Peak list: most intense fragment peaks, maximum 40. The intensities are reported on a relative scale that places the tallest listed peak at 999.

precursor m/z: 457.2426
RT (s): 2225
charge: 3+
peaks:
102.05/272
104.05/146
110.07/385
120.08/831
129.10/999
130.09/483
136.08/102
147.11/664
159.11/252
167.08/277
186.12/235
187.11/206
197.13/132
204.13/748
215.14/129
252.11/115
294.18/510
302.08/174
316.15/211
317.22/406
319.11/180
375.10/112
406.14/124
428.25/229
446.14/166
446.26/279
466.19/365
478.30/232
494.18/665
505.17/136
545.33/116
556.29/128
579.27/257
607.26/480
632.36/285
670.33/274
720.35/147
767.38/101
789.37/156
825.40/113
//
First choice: EMNHILSVEIGK
Confidence: secure
Elemental formula: C59H100N16O19S; Calculated mass: 1368.7071 Da; Explained intensity: 63%; Bonds covered: 6 of 11; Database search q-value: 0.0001; Precursor neutral mass: 1368.706 Da
Marked peaks:
mz,ion
102.05,a1
104.05,M immonium
110.07,H immonium
129.10,y1-H2O
130.09,y1-NH3
147.11,y1
159.11,y3 2+
186.12,y2-H2O
187.11,y2-NH3
204.13,y2
252.11,NH internal
316.15,SVE internal
317.22,y3
428.25,y4-H2O
446.26,y4
494.18,b4-H2O
545.33,y5
607.26,b5-H2O
632.36,y6
720.35,b6-H2O
825.40,b7

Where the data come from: Conditions of this sample: organism: Helicobacter pylori. The proteins underwent trypsin digestion.